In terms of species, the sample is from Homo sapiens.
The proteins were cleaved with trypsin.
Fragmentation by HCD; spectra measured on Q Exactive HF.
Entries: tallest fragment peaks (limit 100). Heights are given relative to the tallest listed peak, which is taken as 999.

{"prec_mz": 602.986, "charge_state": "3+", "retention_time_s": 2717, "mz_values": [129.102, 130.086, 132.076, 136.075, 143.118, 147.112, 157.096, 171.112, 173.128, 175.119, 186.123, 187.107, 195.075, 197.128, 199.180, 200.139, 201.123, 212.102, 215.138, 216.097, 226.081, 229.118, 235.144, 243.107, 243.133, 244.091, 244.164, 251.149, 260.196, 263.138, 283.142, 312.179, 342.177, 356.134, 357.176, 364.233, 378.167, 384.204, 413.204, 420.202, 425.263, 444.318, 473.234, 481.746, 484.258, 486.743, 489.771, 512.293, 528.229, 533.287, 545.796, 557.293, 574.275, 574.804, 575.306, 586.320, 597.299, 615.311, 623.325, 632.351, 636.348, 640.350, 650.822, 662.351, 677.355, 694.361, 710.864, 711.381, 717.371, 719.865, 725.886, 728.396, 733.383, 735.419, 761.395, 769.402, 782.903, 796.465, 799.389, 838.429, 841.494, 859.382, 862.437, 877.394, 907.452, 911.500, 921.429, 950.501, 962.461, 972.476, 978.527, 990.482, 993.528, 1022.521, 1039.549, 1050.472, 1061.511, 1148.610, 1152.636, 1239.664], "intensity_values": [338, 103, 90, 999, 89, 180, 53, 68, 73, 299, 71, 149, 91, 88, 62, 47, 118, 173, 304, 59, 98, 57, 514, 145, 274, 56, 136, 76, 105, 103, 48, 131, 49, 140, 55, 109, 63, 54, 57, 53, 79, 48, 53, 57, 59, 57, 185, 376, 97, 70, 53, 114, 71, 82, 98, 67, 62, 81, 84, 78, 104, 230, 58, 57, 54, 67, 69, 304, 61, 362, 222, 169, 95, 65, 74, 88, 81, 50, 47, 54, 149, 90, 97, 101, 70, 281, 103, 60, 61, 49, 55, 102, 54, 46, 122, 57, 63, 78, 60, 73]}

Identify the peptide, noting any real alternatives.
IENPNSLQDQSHALLK 0.99

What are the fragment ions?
{"129.102": "y(1)-H2O", "215.138": "a(2)", "911.500": "y(8)", "243.133": "b(2)", "725.886": "y(13)++", "147.112": "y(1)", "1039.549": "y(9)", "260.196": "y(2)", "130.086": "y(1)-NH3", "782.903": "y(14)++", "1239.664": "y(11)", "717.371": "y(13)-NH3++", "1152.636": "y(10)", "484.258": "y(13)+++", "357.176": "b(3)", "677.355": "y(12)++", "838.429": "y(15)-H2O++", "796.465": "y(7)", "444.318": "y(4)", "1022.521": "y(9)-NH3"}